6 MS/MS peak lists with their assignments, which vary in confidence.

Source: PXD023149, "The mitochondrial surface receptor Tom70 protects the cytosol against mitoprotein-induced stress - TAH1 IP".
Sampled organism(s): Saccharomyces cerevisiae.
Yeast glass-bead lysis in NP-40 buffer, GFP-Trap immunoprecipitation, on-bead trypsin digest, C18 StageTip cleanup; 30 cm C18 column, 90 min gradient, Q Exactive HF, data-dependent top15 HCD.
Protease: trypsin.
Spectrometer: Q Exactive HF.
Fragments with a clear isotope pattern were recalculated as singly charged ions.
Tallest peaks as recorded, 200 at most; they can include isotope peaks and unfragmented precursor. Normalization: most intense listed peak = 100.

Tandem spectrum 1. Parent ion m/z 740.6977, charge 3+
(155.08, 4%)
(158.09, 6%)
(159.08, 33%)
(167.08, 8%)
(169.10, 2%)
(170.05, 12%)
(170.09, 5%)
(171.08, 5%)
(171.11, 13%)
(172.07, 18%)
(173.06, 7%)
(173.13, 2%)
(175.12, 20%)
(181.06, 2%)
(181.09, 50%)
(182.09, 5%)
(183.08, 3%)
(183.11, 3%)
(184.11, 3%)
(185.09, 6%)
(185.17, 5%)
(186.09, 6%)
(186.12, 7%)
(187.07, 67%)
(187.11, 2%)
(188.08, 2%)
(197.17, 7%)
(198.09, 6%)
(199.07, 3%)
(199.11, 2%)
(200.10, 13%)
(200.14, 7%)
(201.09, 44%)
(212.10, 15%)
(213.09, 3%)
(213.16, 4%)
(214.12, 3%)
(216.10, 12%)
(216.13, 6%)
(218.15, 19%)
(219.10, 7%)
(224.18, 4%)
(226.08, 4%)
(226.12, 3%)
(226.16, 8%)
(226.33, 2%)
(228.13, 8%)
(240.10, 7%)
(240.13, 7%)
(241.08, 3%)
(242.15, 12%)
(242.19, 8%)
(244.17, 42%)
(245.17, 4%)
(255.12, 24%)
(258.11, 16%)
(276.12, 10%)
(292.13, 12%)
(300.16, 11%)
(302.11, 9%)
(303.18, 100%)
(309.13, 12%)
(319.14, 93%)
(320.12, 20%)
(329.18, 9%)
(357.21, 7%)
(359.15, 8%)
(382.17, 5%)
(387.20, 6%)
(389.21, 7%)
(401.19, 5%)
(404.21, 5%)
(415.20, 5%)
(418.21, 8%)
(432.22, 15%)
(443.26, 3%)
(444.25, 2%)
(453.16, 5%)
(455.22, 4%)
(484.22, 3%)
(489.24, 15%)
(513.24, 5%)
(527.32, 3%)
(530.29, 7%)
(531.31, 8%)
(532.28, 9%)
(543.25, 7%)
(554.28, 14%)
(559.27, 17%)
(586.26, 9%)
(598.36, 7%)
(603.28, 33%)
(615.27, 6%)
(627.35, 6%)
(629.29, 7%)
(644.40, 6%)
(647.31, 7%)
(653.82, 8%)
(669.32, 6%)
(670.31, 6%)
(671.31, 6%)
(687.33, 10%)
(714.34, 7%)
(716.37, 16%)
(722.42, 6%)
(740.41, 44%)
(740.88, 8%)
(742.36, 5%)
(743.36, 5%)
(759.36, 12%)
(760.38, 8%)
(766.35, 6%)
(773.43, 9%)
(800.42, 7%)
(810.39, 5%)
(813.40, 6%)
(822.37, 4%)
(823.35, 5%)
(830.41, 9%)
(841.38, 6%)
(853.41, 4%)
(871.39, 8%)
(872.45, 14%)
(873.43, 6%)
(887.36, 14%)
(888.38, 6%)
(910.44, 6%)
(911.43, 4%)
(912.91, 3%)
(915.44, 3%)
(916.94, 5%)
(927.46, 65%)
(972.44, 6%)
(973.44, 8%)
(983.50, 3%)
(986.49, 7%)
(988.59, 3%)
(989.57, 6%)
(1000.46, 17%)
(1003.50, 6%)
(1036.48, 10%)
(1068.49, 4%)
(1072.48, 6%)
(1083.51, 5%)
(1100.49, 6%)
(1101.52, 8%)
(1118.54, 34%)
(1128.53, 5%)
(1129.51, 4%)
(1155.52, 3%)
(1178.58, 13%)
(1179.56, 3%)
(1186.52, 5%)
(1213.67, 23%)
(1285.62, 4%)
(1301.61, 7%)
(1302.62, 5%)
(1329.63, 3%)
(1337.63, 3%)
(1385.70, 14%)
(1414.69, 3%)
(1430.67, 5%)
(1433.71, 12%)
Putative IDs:
1. NGFIQSLKDDPSQSTNVLGEA (confidence 0.99)
Measured neutral mass: 2219.071 Da
Ion assignments: b2 at 172.07, y2-H2O at 201.09, y2 at 219.10, y3-H2O at 258.11, y3 at 276.12, internal-LGE at 300.16, b3-NH3 at 302.11, b3 at 319.14, internal-IQS at 329.18, internal-LKD at 357.21, internal-KDD at 359.15, y4 at 389.21, b4-NH3 at 415.20, b4 at 432.22, internal-SLKD at 444.25, b5-NH3 at 543.25, internal-PSQSTN at 615.27, b6-H2O at 629.29, b6 at 647.31, b7-NH3 at 743.36, b14++ at 759.36, b9-NH3 at 986.49, b9 at 1003.50, b10-NH3 at 1101.52, b10 at 1118.54, b12-NH3 at 1285.62, b13 at 1430.67

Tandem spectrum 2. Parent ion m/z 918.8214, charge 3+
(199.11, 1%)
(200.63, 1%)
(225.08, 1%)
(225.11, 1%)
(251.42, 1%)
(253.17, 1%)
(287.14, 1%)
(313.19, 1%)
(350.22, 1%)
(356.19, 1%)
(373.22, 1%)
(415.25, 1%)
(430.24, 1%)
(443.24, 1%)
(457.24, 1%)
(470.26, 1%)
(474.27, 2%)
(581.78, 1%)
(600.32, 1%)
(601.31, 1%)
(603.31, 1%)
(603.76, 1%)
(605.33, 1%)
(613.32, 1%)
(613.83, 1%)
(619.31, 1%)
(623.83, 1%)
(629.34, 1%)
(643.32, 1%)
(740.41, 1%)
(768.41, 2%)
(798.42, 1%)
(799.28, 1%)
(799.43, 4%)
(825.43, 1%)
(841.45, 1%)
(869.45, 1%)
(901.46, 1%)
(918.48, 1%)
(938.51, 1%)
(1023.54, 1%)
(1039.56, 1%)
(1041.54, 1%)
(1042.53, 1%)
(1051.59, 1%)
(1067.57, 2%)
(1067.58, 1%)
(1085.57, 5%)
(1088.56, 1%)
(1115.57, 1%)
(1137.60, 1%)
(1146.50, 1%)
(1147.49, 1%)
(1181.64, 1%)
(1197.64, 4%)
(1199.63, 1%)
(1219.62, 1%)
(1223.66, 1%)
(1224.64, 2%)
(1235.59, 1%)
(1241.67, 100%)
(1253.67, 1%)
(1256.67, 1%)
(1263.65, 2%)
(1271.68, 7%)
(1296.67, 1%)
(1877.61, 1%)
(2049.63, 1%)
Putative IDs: unassigned
Measured neutral mass: 2753.442 Da

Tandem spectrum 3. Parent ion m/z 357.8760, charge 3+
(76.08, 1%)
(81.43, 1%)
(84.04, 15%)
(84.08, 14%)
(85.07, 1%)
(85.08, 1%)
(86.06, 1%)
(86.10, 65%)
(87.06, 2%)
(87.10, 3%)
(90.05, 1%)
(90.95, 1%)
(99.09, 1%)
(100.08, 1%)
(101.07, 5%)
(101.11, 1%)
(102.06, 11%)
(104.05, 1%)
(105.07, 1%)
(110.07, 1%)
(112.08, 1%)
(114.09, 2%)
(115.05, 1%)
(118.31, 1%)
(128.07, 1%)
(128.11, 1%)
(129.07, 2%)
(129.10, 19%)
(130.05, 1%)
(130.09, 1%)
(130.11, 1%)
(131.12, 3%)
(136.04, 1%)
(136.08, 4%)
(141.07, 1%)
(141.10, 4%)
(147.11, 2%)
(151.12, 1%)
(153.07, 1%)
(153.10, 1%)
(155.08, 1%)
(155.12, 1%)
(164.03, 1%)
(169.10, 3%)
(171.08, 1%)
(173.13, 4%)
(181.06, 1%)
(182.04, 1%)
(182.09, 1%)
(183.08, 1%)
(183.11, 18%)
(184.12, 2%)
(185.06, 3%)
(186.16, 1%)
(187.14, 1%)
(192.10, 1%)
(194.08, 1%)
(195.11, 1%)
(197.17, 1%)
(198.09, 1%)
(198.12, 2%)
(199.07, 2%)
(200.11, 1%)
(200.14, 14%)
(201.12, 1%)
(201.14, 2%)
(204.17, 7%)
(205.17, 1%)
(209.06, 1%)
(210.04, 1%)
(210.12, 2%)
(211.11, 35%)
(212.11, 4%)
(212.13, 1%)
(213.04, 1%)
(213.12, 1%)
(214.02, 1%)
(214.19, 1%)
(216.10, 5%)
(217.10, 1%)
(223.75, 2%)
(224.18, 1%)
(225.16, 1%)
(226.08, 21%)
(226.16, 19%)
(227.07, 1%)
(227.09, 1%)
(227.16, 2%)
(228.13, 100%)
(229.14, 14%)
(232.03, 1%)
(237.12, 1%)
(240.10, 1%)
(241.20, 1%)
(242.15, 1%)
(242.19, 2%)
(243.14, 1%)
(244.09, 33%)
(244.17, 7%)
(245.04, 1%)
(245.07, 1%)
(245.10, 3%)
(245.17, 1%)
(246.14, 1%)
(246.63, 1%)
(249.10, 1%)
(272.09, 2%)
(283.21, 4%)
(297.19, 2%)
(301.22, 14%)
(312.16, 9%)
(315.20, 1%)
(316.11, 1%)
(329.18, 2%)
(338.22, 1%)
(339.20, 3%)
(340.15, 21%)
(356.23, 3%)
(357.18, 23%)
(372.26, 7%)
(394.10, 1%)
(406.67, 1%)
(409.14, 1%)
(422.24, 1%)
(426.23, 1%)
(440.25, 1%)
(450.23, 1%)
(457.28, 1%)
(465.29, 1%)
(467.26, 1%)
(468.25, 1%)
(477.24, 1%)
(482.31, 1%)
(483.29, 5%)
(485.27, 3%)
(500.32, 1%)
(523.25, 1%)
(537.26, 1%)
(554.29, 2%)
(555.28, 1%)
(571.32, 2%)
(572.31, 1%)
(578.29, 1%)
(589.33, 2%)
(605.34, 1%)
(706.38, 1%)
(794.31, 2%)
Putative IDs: none found
Measured neutral mass: 1070.606 Da

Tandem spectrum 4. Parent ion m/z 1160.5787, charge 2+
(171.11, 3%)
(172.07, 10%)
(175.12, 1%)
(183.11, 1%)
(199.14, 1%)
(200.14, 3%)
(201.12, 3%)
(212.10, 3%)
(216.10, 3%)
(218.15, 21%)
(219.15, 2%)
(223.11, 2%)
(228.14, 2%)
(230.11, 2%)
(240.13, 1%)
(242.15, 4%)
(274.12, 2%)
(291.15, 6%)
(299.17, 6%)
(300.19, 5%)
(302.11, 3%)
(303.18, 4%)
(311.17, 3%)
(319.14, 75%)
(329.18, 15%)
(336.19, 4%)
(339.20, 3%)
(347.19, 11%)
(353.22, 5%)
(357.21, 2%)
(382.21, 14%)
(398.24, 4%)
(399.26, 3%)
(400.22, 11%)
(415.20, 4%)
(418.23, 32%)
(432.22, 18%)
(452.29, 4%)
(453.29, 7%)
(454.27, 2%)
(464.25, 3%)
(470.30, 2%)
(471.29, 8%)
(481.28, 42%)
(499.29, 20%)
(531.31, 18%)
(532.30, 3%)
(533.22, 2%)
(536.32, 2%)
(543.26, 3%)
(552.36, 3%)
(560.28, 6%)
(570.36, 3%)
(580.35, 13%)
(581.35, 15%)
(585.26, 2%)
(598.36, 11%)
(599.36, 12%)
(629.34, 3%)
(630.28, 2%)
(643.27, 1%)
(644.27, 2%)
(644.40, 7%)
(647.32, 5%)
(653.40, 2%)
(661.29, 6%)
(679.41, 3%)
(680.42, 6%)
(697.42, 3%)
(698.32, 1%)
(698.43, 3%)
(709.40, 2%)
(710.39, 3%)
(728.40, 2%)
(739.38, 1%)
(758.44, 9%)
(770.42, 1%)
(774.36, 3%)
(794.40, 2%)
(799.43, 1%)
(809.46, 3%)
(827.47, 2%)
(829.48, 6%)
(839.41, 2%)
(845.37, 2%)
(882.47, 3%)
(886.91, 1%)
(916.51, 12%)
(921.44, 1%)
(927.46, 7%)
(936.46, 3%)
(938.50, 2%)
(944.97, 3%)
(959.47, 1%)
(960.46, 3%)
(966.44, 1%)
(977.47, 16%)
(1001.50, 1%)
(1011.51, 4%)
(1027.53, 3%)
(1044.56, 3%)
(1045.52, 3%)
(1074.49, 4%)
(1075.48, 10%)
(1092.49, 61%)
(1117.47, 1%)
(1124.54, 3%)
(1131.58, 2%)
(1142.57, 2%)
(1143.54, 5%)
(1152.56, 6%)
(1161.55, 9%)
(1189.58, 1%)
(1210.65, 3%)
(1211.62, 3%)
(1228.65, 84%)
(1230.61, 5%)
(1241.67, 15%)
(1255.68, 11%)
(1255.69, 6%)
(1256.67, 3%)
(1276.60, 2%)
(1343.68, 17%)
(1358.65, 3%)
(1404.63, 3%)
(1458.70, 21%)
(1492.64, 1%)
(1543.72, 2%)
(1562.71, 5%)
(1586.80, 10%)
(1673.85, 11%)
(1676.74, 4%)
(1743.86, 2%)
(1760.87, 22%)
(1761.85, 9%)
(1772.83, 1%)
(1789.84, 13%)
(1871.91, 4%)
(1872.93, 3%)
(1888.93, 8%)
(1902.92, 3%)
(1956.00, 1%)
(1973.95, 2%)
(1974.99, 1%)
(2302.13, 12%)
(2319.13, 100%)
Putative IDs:
1. NGFIQSSKDDPSQSANLLAEAK (confidence 0.75)
Measured neutral mass: 2319.143 Da
Ion assignments: b2 at 172.07, y2-H2O at 200.14, y2-NH3 at 201.12, internal-QS at 216.10, y2 at 218.15, y2 13C at 219.15, internal-NL at 228.14, internal-IQ at 242.15, a3 at 291.15, internal-ANL at 299.17, b3-NH3 at 302.11, b3 at 319.14, y3-H2O at 329.18, y3 at 347.19, y4-H2O at 400.22, b4-NH3 at 415.20, y4 at 418.23, b4 at 432.22, y5 at 531.31, b5-NH3 at 543.26, b5 at 560.28, internal-PSQSAN at 585.26, b6-NH3 at 630.28, y6 at 644.40, b6 at 647.32, y7 at 758.44, y8 at 829.48, b17-NH3++ at 886.91, y9 at 916.51, y18-NH3++ at 936.46, y18++ at 944.97, b9-H2O at 959.47, b9-NH3 at 960.46, b9 at 977.47, y19++ at 1001.50, y10-NH3 at 1027.53, y10 at 1044.56, b10-H2O at 1074.49, b10-NH3 at 1075.48, b10 at 1092.49, y12-H2O at 1210.65, y12-NH3 at 1211.62, y12 at 1228.65, y13 at 1343.68, b13 at 1404.63, y14 at 1458.70, b15 at 1562.71, y15 at 1586.80, y16 at 1673.85, b16 at 1676.74, y17-NH3 at 1743.86, y17 at 1760.87, a17 at 1761.85, b17-NH3 at 1772.83, b17 at 1789.84, y18-NH3 at 1871.91, y18 at 1888.93, b18 at 1902.92, b19 at 1973.95

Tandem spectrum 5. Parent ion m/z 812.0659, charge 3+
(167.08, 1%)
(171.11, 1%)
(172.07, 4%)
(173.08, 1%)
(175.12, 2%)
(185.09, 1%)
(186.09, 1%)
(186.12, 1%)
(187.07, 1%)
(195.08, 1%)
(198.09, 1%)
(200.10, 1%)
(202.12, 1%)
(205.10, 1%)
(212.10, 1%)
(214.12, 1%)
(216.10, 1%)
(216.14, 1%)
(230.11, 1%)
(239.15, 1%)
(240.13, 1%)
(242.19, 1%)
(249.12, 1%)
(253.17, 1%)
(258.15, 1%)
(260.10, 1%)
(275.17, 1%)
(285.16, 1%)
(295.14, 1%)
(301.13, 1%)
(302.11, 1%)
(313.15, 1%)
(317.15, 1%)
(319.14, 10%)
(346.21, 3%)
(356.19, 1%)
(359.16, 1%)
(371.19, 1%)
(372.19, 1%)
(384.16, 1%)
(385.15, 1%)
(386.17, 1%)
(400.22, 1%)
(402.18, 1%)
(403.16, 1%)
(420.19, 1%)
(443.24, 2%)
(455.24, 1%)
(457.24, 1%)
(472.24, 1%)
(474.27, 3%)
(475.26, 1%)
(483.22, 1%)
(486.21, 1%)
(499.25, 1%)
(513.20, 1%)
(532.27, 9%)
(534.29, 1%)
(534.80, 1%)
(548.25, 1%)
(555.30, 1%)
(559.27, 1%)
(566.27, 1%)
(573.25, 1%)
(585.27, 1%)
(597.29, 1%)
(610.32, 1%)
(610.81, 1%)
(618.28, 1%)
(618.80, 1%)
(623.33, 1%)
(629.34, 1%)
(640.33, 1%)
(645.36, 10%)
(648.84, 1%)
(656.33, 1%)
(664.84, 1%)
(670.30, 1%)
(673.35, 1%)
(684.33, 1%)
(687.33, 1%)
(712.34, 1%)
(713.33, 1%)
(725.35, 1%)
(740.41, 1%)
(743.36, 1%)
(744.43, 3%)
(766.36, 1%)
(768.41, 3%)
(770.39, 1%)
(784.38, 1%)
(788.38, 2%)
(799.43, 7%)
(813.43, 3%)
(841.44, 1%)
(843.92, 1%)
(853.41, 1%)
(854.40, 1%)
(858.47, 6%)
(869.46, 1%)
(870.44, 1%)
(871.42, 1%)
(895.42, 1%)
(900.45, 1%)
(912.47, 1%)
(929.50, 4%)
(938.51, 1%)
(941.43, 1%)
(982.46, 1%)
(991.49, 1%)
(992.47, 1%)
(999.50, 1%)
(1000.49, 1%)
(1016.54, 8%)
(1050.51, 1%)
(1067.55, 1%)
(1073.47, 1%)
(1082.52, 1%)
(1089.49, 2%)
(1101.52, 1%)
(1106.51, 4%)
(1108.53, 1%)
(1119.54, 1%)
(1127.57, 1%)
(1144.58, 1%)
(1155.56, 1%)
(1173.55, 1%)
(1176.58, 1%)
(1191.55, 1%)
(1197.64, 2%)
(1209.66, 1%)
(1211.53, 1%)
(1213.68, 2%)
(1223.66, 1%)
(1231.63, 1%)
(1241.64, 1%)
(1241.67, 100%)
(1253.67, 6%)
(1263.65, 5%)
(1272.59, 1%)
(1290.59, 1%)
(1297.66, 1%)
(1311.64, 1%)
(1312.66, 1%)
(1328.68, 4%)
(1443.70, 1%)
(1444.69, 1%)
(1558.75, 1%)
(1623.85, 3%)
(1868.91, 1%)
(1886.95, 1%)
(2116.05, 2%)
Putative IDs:
1. NGFTQSLKDDPSQSANVLGEAQK (confidence 0.75)
Measured neutral mass: 2433.176 Da
Ion assignments: b2 at 172.07, b2 13C at 173.08, y2-NH3 at 258.15, y2 at 275.17, internal-ANV at 285.16, internal-PSQ-H2O at 295.14, b3-H2O at 301.13, b3-NH3 at 302.11, internal-PSQ at 313.15, internal-TQS at 317.15, b3 at 319.14, y3 at 346.21, internal-KDD at 359.16, internal-LGEA at 371.19, internal-SANV at 372.19, internal-GEAQ at 386.17, b4-H2O at 402.18, b4-NH3 at 403.16, b4 at 420.19, y4-H2O at 457.24, internal-LKDD at 472.24, y5 at 532.27, b5 at 548.25, internal-PSQSAN at 585.27, y6 at 645.36, y13-NH3++ at 656.33, y13++ at 664.84, y7 at 744.43, y8-NH3 at 841.44, y16++ at 843.92, y8 at 858.47, b17++ at 895.42, y9-NH3 at 912.47, y9 at 929.50, b9 at 991.49, y10-NH3 at 999.50, y10 at 1016.54, b10-NH3 at 1089.49, b10 at 1106.51, y11-NH3 at 1127.57, y12 at 1231.63, b12-H2O at 1272.59, b12 at 1290.59, y13 at 1328.68, y14 at 1443.70, y18 at 1886.95, y20 at 2116.05

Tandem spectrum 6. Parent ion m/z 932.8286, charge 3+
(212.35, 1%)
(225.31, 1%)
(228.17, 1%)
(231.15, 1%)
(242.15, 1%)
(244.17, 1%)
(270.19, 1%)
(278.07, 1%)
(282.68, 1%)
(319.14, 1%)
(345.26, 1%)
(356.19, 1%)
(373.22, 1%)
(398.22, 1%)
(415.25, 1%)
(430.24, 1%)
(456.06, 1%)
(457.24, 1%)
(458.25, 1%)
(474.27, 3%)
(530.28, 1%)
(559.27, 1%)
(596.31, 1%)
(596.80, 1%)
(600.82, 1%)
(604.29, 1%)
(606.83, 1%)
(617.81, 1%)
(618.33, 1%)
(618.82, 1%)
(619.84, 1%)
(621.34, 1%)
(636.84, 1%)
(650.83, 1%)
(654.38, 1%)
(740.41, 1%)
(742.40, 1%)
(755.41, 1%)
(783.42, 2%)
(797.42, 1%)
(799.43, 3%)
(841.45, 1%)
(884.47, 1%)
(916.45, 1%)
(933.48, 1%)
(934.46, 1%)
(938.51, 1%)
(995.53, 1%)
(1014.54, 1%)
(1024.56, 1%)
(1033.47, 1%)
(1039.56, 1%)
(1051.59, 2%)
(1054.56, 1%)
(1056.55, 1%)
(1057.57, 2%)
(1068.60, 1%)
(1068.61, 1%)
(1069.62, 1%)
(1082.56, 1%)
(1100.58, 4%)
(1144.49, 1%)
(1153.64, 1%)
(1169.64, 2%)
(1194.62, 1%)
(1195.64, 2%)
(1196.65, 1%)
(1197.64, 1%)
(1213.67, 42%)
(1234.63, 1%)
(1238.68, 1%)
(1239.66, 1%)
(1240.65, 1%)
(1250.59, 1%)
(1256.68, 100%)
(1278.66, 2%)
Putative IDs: no confident match
Measured neutral mass: 2795.464 Da